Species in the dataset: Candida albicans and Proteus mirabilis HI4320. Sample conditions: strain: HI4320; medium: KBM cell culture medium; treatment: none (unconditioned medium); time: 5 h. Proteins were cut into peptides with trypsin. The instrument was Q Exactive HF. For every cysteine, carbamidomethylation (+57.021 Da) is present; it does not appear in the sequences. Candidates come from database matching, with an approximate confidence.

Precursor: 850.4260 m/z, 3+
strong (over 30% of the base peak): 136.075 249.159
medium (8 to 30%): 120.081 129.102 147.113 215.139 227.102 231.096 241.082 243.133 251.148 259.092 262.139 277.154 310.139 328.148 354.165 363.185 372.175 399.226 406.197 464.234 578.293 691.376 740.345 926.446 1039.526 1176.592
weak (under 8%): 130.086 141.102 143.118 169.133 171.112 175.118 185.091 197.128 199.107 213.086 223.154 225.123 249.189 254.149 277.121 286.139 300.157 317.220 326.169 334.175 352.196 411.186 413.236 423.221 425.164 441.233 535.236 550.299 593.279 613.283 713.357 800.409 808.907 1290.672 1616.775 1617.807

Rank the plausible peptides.
YLEELGLDPETIHISVFETTDK
Probability: 99%

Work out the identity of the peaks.
120.081 [imm(F)]; 129.102 [y1-H2O+]; 130.086 [y1-NH3+]; 136.075 [imm(Y)]; 143.118 [LG-CO internal]; 147.113 [y1+]; 171.112 [LG internal]; 185.091 [DP-CO internal]; 197.128 [TI-H2O internal]; 199.107 [PE-CO internal]; 213.086 [DP internal]; 215.139 [TI internal]; 223.154 [IH-CO internal]; 225.123 [LE-H2O internal]; 227.102 [PE internal]; 231.096 [ET internal]; 241.082 [EE-H2O internal]; 243.133 [LE internal]; 249.159 [a2+]; 251.148 [IH internal]; 259.092 [EE internal]; 262.139 [y2+]; 277.154 [b2+]; 286.139 [GLD internal]; 300.157 [ELG internal]; 310.139 [PET-H2O internal]; 326.169 [LDP internal]; 328.148 [PET internal]; 334.175 [SVF internal]; 352.196 [TIH internal]; 354.165 [LEE-H2O internal]; 363.185 [y3+]; 372.175 [LEE internal]; 399.226 [LGLD internal]; 406.197 [b3+]; 413.236 [ELGL internal]; 441.233 [PETI internal]; 464.234 [y4+]; 535.236 [b4+]; 578.293 [PETIH internal]; 593.279 [y5+]; 691.376 [PETIHI internal]; 740.345 [y6+]; 800.409 [b7-H2O+]; 808.907 [y14++]; 926.446 [y8+]; 1039.526 [y9+]; 1176.592 [y10+]

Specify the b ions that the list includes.
b2, b3 and b4.

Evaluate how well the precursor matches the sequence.
The mass error is -0.9 ppm, as the calculated m/z is 850.4268.